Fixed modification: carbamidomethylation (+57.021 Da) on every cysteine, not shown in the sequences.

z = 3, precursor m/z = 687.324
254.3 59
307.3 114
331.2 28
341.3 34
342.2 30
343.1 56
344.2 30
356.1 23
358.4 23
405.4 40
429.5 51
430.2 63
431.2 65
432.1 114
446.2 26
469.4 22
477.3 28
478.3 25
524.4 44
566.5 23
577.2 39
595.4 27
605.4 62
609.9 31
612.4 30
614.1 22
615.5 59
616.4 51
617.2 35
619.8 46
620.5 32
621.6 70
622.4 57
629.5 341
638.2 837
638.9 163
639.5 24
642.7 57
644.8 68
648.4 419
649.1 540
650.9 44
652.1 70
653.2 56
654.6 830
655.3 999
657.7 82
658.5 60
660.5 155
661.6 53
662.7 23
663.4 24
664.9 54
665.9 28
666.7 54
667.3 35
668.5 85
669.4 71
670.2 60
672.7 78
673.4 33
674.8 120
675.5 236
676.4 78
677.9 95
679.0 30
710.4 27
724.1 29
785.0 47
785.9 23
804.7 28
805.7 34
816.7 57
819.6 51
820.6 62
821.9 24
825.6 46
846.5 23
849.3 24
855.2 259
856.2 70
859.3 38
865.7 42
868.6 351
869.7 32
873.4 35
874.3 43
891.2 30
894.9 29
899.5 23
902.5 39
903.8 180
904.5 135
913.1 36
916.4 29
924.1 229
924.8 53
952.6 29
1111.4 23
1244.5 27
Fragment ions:
mz,ion
254.3,b2+
307.3,b3-H2O+
331.2,y3+
405.4,b9-H3PO4++
629.5,y18-H2O+++
638.2,b13-H3PO4++
648.4,y12++
654.6,precursor-H3PO4+++
667.3,b7-H3PO4+
855.2,y17-H3PO4++
868.6,y16++
903.8,y17++ or y18-H3PO4++
1244.5,b12+
Ranked matches:
* RPAS(ph)VSSAAAEHEAREPSK (prob. 0.75)
* RPASVS(ph)SAAAEHEAREPSK (prob. 0.15)
* RPASVSS(ph)AAAEHEAREPSK (prob. 0.10)
Too few site-determining ions to place the modification firmly.
Taxon: Mus musculus

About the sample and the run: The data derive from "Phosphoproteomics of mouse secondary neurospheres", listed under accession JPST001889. Taxonomy: Mus musculus. Peptides were generated by digestion with trypsin. The mass spectrometer was LTQ Orbitrap. Fragment m/z values are accurate only to about 0.5.